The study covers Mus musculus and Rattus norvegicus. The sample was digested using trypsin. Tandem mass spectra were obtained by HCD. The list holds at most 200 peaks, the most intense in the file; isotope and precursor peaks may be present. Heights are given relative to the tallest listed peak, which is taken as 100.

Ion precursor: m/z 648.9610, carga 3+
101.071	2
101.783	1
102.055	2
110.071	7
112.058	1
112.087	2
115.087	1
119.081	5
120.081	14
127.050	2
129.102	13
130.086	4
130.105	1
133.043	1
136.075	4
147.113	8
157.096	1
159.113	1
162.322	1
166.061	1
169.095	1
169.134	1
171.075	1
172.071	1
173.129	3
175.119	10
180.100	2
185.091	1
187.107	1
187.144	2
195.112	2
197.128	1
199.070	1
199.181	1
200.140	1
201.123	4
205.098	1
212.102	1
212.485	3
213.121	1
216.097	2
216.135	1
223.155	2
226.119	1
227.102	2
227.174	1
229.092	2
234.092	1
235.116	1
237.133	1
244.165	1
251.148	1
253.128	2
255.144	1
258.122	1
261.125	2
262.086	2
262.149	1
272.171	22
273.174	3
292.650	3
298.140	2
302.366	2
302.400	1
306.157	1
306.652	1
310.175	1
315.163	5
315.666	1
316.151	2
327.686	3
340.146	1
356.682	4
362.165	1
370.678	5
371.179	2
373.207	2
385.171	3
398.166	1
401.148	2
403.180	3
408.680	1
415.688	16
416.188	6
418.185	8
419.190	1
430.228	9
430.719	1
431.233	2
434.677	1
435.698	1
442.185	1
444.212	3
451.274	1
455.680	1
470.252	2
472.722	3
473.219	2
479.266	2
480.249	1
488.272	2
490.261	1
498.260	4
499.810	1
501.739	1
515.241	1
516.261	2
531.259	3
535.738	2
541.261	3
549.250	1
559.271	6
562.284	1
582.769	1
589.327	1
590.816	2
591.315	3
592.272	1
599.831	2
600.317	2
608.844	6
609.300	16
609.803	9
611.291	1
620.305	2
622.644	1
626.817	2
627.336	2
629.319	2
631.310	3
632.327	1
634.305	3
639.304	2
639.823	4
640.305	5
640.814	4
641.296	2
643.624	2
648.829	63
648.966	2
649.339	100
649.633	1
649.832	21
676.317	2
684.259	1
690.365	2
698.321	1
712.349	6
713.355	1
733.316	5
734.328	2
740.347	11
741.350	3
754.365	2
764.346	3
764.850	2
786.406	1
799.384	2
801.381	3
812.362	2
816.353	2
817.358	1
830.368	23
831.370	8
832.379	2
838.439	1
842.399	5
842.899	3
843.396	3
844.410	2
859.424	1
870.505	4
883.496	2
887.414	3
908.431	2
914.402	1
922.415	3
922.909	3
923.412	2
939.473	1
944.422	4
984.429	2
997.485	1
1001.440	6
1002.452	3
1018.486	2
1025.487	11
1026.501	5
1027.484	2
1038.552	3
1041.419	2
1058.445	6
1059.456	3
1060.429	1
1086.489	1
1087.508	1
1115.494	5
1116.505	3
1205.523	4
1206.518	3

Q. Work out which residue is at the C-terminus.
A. Lysine, symbol K.

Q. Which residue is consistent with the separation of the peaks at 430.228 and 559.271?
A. Between the peaks lies a gap of 129.043, matching glutamate (E), for which the residue mass is 129.043.

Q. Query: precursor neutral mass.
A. 1943.861 Da, where the mass equals 3 times (m/z − 1.00728).

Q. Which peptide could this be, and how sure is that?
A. TC[+57.0215]RPPQFGGNPC[+71.0371]EGPEK
Match confidence: very likely, 90%

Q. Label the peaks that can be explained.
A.
147.113  y1 +K
373.207  y3 +PE
187.107  y3++
430.228  y4 +G
559.271  y5 +E
733.316  y6 +C[+71.0371]
830.368  y7 +P
415.688  y7++
1058.445  y10 +GGN
1205.523  y11 +F
764.346  y14++ +PPQ
842.399  y15++ +R
922.415  y16++ +C[+57.0215]
262.086  b2 +TC[+57.0215]
418.185  b3 +R
515.241  b4 +P
258.122  b4++
306.652  b5++ +P
740.347  b6 +Q
370.678  b6++
887.414  b7 +F
444.212  b7++
472.722  b8++ +G
1115.494  b10 +GN
129.102  y1-H2O
130.086  y1-NH3
541.261  y5-H2O
812.362  y7-H2O
1041.419  y10-NH3
362.165  b6-NH3++
435.698  b7-NH3++
984.429  b9-NH3
549.250  b10-H2O++
234.092  a2
712.349  a6
859.424  a7
1087.508  a10
648.966  precursor+++
172.071  GN internal
195.112  PP internal
205.098  FG internal
212.102  NP internal
226.119  PQ internal
227.102  PE internal
229.092  GGN internal
401.148  PC[+71.0371]E internal
479.266  RPPQ internal
684.259  PC[+71.0371]EGPE internal
101.071  imm Q
102.055  imm E
112.087  imm R-NH3
120.081  imm F
133.043  imm C(cam)
130.105  y1-H2O iso1
371.179  b6++ iso1
416.188  y7++ iso1
419.190  b3 iso1
431.233  y4 iso1
473.219  b8++ iso1
713.355  a6 iso1
734.328  y6 iso1
741.350  b6 iso1
764.850  y14++ iso1
831.370  y7 iso1
832.379  y7 iso2
842.899  y15++ iso1
843.396  y15++ iso2
922.909  y16++ iso1
923.412  y16++ iso2
1059.456  y10 iso1
1116.505  b10 iso1
1206.518  y11 iso1

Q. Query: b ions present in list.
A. b2, b3, b4, b5, b6, b7, b8 and b10.